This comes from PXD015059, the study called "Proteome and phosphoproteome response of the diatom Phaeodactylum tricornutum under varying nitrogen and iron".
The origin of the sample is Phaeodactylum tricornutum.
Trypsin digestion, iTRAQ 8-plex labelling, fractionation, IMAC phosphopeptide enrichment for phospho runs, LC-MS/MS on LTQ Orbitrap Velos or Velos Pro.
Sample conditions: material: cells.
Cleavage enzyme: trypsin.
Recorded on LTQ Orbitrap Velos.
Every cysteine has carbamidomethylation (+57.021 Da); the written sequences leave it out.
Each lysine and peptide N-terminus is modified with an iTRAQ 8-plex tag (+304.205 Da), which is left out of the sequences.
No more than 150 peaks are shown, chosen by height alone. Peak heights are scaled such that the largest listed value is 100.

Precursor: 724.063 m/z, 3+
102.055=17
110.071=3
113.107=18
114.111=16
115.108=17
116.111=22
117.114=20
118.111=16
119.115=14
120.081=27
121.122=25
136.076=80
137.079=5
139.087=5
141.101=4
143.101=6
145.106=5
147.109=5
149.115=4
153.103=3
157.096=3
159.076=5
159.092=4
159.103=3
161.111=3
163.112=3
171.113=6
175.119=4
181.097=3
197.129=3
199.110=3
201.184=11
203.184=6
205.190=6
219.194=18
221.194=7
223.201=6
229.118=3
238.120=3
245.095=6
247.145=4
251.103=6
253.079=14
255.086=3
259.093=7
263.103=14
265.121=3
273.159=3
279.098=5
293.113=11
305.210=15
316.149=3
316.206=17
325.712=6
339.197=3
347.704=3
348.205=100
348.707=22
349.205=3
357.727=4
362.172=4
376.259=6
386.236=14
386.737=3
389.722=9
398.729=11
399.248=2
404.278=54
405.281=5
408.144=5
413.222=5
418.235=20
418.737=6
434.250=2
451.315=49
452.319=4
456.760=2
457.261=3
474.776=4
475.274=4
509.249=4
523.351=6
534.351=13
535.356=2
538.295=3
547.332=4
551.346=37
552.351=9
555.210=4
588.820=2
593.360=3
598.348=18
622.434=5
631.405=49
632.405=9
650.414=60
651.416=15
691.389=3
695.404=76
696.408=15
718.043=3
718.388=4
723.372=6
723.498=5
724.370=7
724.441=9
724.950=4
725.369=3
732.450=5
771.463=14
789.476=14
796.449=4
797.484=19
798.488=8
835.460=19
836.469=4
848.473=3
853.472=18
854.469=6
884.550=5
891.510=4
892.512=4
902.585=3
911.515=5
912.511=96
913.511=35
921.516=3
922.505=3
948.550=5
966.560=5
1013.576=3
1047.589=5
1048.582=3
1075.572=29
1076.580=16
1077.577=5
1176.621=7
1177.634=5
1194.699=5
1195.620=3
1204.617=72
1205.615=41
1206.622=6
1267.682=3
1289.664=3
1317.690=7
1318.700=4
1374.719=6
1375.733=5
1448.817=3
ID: VFVFDYELGTPM[Oxidation]K [99%]
Mods: oxidation on M12 | Chemical formula: C88[13C]14H156N20[15N]2O27S | Calculated monoisotopic mass: 2169.1641 Da | Backbone bonds with an ion: 12 of 12 | Protein: C2 domain-containing protein (PTTT1_LOCUS27085, A0A8J9X5P0) | Protein positions: 21-33 | Order not shown by the fragments: none
Fragment annotation:
  102.055 Imm-E
  113.107 reporter ion
  114.111 reporter ion
  115.108 reporter ion
  116.111 reporter ion
  117.114 reporter ion
  118.111 reporter ion
  119.115 reporter ion
  121.122 reporter ion
  136.076 Imm-Y
  137.079 Imm-Y M+1
  159.076 internal-GT
  171.113 internal-LG
  245.095 internal-PM[Oxidation]
  247.145 internal-FV
  251.103 internal-DY-CO
  263.103 internal-FD
  279.098 internal-DY
  293.113 internal-YE
  305.210 whole tag
  316.206 y3-CH4SO^2
  348.205 y3^2
  348.707 y3^2 M+1
  349.205 y3^2 M+2
  362.172 internal-VFD
  389.722 y4-H2O^2
  398.729 y4^2
  404.278 b1
  405.281 b1 M+1
  418.235 y5-H2O^2
  418.737 y5-H2O^2 M+1
  451.315 y1
  452.319 y1 M+1
  474.776 y6-H2O^2
  475.274 y6-H2O^2 M+1
  523.351 a2
  534.351 y2-CH4SO
  535.356 y2-CH4SO M+1
  551.346 b2
  552.351 b2 M+1
  555.210 internal-FDYE
  598.348 y2
  631.405 y3-CH4SO
  632.405 y3-CH4SO M+1
  650.414 b3
  651.416 b3 M+1
  695.404 y3
  696.408 y3 M+1
  718.388 p-NH3^3
  732.450 y4-CH4SO
  789.476 y5-CH4SO
  796.449 y4
  797.484 b4
  798.488 b4 M+1
  835.460 y5-H2O
  836.469 y5-H2O M+1
  853.472 y5
  854.469 y5 M+1
  912.511 b5
  913.511 b5 M+1
  948.550 y6-H2O
  966.560 y6
  1075.572 b6
  1076.580 b6 M+1
  1077.577 b6 M+2
  1176.621 a7
  1177.634 a7 M+1
  1204.617 b7
  1205.615 b7 M+1
  1206.622 b7 M+2
  1317.690 b8
  1318.700 b8 M+1
  1374.719 b9
  1375.733 b9 M+1